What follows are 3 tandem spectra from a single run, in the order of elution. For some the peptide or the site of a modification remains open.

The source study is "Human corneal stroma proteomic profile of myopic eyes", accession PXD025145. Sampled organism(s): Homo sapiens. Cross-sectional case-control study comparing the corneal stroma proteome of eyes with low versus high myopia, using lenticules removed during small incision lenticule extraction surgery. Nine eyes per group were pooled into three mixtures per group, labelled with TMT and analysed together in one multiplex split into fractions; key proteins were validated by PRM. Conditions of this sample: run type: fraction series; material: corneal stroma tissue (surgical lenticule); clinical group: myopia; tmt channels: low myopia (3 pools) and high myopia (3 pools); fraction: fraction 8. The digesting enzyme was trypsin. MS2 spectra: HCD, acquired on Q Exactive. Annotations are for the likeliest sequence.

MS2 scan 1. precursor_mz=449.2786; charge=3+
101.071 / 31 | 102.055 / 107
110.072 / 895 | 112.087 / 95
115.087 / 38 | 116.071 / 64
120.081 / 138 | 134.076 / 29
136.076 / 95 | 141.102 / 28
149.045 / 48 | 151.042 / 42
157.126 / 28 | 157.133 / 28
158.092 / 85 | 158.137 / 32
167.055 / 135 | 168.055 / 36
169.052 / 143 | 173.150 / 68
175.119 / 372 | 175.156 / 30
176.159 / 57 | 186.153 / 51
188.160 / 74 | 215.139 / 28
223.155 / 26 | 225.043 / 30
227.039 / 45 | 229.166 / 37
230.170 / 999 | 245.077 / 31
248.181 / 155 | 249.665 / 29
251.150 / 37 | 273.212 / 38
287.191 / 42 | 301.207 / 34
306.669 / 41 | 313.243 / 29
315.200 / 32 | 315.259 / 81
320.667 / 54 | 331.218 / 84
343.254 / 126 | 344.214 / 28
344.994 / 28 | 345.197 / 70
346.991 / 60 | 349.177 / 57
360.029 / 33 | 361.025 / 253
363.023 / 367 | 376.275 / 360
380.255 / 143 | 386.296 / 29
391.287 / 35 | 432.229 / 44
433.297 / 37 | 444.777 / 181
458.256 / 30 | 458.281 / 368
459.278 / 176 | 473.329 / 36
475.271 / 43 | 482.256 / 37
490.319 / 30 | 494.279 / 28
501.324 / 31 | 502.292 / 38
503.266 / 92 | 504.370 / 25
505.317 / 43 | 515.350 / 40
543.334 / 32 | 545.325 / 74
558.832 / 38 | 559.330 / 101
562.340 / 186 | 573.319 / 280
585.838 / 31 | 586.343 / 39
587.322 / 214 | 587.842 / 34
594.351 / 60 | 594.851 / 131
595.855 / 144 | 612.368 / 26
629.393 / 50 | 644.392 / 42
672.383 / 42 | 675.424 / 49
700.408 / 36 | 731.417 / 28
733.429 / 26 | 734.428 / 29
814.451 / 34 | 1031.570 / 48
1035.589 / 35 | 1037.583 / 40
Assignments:
y1: 175.119
y4++: 380.255
y5++: 444.777
y6++: 502.292
b1: 343.254
b2: 458.281
b3: 587.322
b4: 700.408
b5: 814.451
y1-NH3: 158.092
y2-NH3: 515.350
y3-NH3: 629.393
y3-NH3++: 315.200
a1: 315.259
a3: 559.330
imm. E: 102.055
imm. R-NH3: 112.087
whole tag: 230.170
Assignment: [TMT6plex]-LDELNK[TMT6plex]R [0.85]
Precursor error: +0.7 ppm
Intensity explained: 33%
Protein match: Autotaxin (ENPP2, Q13822)

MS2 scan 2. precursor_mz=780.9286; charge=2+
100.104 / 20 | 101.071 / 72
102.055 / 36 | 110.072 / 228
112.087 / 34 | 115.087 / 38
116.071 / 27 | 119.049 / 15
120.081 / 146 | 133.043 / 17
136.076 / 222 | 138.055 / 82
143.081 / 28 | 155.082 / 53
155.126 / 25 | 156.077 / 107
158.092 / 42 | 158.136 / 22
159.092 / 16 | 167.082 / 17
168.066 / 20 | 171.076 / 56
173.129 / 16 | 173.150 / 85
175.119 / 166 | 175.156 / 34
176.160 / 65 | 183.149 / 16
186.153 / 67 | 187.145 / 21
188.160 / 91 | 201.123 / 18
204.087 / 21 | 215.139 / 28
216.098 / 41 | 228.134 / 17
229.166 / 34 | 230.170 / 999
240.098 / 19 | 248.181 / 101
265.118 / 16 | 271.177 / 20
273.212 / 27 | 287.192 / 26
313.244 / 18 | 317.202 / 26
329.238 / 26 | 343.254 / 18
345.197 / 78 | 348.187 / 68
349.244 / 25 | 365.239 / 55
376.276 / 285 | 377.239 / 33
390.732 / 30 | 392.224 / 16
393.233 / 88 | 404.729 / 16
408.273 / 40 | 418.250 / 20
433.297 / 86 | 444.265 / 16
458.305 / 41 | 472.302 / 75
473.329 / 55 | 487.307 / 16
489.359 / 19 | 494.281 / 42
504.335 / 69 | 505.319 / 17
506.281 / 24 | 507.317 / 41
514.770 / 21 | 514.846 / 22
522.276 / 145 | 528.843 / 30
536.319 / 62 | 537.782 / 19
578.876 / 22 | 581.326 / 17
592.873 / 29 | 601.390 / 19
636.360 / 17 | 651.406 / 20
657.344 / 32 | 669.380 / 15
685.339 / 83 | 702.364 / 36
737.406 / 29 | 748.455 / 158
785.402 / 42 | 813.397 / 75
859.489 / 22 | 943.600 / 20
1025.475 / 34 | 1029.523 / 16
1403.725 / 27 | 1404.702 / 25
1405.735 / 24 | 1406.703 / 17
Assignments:
y1: 376.276
y2: 433.297
y3: 504.335
y4: 651.406
y5: 748.455
b1: 393.233
b2: 522.276
b3: 685.339
b4: 813.397
y3-NH3: 487.307
y6-NH3: 859.489
a1: 365.239
a2: 494.281
a3: 657.344
a4: 785.402
imm. Q: 101.071
imm. E: 102.055
imm. F: 120.081
imm. Y: 136.076
whole tag: 230.170
Assignment: [TMT6plex]-YEYQPFAGK[TMT6plex] [0.98]
Precursor error: +2.4 ppm
Intensity explained: 47%
Protein match: WD repeat-containing protein 1 (WDR1, O75083)

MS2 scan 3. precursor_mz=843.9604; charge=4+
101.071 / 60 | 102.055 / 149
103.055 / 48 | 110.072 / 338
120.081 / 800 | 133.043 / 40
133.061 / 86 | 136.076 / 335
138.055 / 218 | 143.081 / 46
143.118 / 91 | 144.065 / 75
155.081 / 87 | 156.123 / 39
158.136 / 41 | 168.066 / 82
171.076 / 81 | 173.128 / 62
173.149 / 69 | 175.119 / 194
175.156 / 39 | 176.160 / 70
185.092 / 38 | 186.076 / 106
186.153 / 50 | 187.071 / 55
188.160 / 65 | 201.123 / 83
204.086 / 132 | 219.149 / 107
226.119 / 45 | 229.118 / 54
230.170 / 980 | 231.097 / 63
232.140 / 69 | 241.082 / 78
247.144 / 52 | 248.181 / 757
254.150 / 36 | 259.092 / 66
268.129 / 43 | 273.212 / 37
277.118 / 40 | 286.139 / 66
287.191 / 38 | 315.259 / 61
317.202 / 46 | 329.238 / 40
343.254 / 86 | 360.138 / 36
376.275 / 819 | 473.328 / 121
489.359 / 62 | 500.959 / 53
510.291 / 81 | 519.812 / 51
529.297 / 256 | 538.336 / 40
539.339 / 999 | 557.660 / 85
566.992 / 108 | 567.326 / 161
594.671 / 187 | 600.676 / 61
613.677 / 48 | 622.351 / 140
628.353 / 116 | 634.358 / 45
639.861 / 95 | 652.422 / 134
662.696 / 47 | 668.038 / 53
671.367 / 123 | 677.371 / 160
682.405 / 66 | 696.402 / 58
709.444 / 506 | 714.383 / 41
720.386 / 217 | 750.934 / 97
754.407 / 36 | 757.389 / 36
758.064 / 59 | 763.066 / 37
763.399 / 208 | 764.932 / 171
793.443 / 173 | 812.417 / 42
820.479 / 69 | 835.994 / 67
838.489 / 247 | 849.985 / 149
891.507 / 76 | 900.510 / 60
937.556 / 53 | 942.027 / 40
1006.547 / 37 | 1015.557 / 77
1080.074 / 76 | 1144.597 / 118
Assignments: none made
Assignment: no confident match